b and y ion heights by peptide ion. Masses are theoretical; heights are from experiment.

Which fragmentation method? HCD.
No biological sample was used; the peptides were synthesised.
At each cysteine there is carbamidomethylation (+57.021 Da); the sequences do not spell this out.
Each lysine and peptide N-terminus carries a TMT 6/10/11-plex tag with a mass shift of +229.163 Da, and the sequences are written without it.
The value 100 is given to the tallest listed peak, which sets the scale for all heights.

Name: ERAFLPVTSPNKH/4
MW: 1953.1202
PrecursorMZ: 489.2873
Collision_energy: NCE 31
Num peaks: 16
156.0768 87 y1
257.1710 11 y2 2+
362.7188 48 y4 2+
367.2133 2 b4 2+
406.2348 8 y5 2+
423.7554 20 b5 2+
472.2818 10 b6 2+
513.3347 13 y2
521.8160 26 b7 2+
572.3398 28 b8 2+
600.3575 100 b12 3+
615.8558 51 b9 2+
627.3776 8 y3
721.4037 11 b11 2+
724.4304 8 y4
846.5035 3 b5

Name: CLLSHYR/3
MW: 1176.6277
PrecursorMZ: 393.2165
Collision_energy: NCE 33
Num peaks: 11
175.1190 20 y1
238.1242 26 y3 2+
281.6403 11 y4 2+
338.1823 34 y2
390.2009 100 b1
503.2849 65 b2
562.2732 66 y4
616.3690 16 b3
675.3573 9 y5
703.4010 7 b4
788.4413 2 y6

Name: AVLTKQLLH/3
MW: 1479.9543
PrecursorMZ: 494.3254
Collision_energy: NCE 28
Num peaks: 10
156.0768 60 y1
269.1608 9 y2
382.2449 1 y3
400.2757 3 b2
486.3363 15 b5 2+
513.3598 2 b3
550.3656 42 b6 2+
606.9077 78 b7 2+
614.4075 2 b4
663.4497 100 b8 2+

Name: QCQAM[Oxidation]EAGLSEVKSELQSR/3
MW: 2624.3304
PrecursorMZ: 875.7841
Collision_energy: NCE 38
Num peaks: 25
175.1190 58 y1
262.1510 21 y2
358.2288 100 b1
390.2096 18 y3
503.2936 51 y4
518.2595 35 b2
538.8167 11 y7 2+
588.3509 49 y8 2+
632.3362 25 y5
646.3180 52 b3
652.8722 20 y9 2+
696.3882 27 y10 2+
717.3551 63 b4
719.3682 40 y6
752.9302 8 y11 2+
781.4410 27 y12 2+
816.9595 51 y13 2+
881.4808 22 y14 2+
993.4331 9 b6
1076.6261 15 y7
1121.4917 10 b8
1134.5618 8 y18 2+
1175.6946 9 y8
1304.7372 9 y9
1391.7692 15 y10